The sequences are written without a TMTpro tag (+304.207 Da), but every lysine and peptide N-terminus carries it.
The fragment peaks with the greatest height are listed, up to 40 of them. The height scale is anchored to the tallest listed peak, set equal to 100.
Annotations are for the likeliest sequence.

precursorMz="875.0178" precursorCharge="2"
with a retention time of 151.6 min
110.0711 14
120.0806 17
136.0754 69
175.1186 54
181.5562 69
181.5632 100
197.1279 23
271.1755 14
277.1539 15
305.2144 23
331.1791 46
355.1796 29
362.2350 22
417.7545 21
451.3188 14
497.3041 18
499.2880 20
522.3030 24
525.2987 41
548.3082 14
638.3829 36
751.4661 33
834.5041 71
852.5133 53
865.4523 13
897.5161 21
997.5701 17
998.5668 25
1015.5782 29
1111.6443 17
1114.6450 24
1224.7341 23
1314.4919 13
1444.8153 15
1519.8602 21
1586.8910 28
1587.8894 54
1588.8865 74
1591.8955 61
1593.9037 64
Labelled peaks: 175.1186 [y1] | 522.3030 [y4] | 897.5161 [y7] | 998.5668 [y8] | 1111.6443 [y9] | 1224.7341 [y10] | 362.2350 [b1] | 525.2987 [b2] | 638.3829 [b3] | 751.4661 [b4] | 852.5133 [b5] | 1015.5782 [b6] | 1114.6450 [b7] | 271.1755 [y2-17] | 834.5041 [b5-18] | 997.5701 [b6-18] | 497.3041 [a2] | 277.1539 [internal YL] | 136.0754 [imm(Y)] | 305.2144 [whole tag]
Likeliest peptide: GYLLTYVIAYIR (confidence 99%)
Mods: only the fixed ones; Share of listed intensity explained: 47%; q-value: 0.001; Measured neutral mass: 1748.021 Da; Residues whose order the peaks leave open: A9-I11

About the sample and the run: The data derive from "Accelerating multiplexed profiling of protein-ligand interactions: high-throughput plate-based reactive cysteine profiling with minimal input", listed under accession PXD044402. The origin of the sample is Homo sapiens. The protease here was trypsin. Fragment spectra were generated by HCD and measured on Orbitrap Eclipse.